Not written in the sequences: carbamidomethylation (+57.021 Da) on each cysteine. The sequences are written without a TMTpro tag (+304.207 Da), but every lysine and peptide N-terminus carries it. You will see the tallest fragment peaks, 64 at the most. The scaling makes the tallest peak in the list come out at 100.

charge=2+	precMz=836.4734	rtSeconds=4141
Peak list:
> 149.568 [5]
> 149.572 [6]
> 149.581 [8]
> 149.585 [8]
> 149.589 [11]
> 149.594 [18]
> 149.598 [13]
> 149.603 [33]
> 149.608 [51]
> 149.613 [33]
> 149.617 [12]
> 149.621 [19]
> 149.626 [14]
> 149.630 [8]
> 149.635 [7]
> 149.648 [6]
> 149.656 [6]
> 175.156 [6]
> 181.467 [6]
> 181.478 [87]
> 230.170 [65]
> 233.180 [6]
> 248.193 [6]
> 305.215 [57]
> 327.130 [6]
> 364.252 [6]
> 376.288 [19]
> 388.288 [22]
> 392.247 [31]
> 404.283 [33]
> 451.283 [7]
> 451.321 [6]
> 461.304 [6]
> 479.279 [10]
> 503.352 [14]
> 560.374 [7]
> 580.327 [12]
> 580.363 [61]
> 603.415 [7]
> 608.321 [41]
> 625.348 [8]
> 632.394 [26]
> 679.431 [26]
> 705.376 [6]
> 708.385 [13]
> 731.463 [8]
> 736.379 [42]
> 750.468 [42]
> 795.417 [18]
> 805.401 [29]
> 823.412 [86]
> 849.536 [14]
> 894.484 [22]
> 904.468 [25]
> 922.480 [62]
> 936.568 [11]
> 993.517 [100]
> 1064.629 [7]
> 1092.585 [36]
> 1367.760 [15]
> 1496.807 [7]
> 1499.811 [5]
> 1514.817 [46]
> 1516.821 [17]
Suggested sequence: SSEQSVAVKE
Assignment confidence: 0.99
PTMs: only the fixed ones; Molecular formula: C59[13C]14H124N14[15N]4O25; Precursor error: -0.8 ppm; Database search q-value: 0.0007; Protein match: Brain acid soluble protein 1 (Basp1, Q91XV3); Protein positions: 217-226; Specificity: one end was not made by the enzyme; Residues whose order the peaks leave open: K9-E10
What each peak is: y2 580.363; y3 679.431; y4 750.468; y5 849.536; y6 936.568; y7 1064.629; b1 392.247; b2 479.279; b3 608.321; b4 736.379; b5 823.412; b6 922.480; b7 993.517; b8 1092.585; b5-18 805.401; b6-18 904.468; a1 364.252; a2 451.283; a3 580.327; a4 708.385; a5 795.417; a6 894.484; int(AVK) 603.415; cleaved tag 305.215

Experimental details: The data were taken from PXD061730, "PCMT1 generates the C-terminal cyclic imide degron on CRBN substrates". Organisms in this study: Homo sapiens and Mus musculus. Conditions of this sample: run type: fraction series; material: hippocampus; tmt channels: wild type and Crbn knockout mice (4 each); fraction: 14. Enzyme: trypsin. For these measurements the instrument was Orbitrap Eclipse and fragmentation was done by HCD.